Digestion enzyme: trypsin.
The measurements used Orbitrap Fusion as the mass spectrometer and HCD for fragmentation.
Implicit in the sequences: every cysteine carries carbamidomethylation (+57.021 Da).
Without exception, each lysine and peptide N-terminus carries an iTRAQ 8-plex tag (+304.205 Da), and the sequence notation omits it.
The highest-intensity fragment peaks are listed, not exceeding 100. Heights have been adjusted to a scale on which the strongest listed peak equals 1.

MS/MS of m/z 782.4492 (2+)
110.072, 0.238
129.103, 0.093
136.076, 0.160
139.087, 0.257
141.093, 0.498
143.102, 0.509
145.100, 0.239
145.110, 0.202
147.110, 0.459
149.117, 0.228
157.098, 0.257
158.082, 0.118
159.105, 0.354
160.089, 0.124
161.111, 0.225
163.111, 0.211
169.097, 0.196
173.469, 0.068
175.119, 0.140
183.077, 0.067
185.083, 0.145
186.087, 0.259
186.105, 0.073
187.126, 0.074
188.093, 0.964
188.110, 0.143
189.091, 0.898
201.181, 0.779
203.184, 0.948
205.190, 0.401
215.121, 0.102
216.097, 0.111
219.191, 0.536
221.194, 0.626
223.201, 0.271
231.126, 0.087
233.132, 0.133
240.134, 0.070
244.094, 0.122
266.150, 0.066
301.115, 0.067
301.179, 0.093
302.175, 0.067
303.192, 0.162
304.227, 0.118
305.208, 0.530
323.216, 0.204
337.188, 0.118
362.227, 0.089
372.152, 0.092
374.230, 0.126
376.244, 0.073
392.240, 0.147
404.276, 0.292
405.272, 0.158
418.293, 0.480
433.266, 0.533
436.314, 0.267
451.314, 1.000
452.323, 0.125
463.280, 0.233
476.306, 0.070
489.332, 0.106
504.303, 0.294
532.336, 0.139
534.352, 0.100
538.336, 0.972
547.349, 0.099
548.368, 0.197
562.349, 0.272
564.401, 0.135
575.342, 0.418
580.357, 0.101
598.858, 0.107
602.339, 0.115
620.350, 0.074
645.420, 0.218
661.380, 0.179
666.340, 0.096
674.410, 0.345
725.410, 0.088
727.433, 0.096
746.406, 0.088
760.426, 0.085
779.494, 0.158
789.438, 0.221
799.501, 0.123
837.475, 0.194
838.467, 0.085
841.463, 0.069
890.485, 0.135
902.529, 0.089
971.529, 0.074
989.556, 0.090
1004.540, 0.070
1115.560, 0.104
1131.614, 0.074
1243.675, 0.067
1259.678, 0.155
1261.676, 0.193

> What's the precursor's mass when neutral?
From (m/z − 1.00728) × 2 we get 1562.884 Da.

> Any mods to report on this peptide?
No modifications to list.

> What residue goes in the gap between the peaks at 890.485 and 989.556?
The gap is 99.071, which matches valine (V), residue mass 99.068.

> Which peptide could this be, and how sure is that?
#1 QAAVYFEK, 99%

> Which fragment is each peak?
136.076 immonium Y, 405.272 a1, 433.266 b1, 451.314 y1, 476.306 a2, 504.303 b2, 547.349 a3, 562.349 y2-18, 575.342 b3, 580.357 y2, 674.410 b4, 727.433 y3, 837.475 b5, 890.485 y4, 971.529 y5-18, 989.556 y5, 1131.614 y7

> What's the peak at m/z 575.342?
The peak at m/z 575.342 belongs to b3, i.e. the first 3 residues (QAA), charge 1+.

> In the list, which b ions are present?
b1, b2, b3, b4 and b5.